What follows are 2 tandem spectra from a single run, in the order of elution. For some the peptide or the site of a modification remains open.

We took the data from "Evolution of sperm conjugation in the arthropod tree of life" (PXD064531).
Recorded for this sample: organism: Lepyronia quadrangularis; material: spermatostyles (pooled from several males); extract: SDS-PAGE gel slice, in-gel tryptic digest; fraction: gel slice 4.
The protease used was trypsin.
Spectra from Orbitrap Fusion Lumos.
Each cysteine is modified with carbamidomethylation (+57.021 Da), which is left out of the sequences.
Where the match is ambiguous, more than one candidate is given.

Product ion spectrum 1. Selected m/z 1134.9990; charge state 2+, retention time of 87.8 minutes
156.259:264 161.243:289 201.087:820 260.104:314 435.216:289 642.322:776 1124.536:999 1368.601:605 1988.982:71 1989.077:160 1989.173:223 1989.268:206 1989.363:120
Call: no peptide assigned

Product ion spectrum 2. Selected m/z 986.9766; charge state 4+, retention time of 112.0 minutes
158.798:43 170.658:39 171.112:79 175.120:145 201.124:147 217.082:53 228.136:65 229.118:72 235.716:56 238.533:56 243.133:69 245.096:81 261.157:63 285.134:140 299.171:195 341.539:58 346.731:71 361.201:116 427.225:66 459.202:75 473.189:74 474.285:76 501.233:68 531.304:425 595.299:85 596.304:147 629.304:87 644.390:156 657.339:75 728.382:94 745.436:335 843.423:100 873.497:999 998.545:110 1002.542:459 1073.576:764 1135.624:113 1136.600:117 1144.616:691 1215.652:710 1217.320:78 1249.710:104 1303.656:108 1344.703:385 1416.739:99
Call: unidentified